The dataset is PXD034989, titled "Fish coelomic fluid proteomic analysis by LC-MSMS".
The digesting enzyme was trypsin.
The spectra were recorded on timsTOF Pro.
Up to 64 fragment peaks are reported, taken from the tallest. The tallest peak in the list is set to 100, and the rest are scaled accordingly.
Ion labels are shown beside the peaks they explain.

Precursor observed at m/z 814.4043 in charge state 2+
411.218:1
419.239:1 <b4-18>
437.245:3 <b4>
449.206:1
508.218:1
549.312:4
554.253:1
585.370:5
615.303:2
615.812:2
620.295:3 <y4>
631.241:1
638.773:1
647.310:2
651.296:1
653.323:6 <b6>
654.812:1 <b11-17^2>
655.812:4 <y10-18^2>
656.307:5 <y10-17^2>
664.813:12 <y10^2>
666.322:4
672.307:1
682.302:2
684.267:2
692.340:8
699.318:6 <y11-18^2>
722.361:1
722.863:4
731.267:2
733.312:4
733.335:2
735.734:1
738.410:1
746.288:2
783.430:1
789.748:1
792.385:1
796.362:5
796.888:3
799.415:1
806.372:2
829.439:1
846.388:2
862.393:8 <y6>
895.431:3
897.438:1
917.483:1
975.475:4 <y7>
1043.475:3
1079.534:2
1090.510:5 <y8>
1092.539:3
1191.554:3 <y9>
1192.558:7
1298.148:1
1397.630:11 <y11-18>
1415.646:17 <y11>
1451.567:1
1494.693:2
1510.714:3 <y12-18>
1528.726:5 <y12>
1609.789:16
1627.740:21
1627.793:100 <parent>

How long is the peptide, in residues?
Residue count: 13.

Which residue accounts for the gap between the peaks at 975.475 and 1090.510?
Observed 115.035, residue mass 115.027, matched to aspartate (D).

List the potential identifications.
VLSHTDLNQMWQR 99%
Likely co-fragmented peptide: AILHNYSEDPITVR [z=2] - 549.312 is b5, 585.370 is y5, 829.439 is y7, 1043.475 is b9, 1079.534 is y9